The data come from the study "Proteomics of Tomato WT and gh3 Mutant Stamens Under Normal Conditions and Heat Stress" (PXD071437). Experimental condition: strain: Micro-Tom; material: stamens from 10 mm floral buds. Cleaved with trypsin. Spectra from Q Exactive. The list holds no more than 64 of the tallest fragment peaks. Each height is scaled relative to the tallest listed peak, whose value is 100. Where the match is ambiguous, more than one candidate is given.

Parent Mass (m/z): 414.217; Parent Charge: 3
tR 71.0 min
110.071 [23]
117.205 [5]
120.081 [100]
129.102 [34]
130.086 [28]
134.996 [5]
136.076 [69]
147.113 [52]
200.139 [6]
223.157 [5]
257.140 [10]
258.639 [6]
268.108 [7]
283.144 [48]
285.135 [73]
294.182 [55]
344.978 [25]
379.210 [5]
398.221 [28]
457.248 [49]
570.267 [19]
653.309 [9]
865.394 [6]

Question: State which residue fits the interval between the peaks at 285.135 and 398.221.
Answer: For a gap of 113.086, the match is leucine or isoleucine (L/I), with residue mass 113.084.

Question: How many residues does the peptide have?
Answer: 10 residues in total.

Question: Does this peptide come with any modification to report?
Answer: No modifications to list.

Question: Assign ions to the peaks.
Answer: y(1) +K 147.113 | y(2) +F 294.182 | y(3) +Y 457.248 | b(2) +FH 285.135 | b(3) +I 398.221 | b(5) +GD 570.267 | y(1)-18 129.102 | y(1)-17 130.086 | b(6)-18 653.309 | a(2) 257.140 | Imm-H 110.071 | Imm-F 120.081 | Imm-Y 136.076

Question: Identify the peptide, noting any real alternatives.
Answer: FHIGDTLYFK, confident

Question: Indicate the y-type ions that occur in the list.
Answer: y1, y2 and y3.

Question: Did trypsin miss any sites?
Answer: It has none.

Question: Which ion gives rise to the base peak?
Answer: m/z 120.081 corresponds to Imm-F, i.e. the immonium ion of phenylalanine.

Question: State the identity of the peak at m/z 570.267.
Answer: The signal at m/z 570.267 is annotated b(5): the first 5 residues (FHIGD), charge 1+.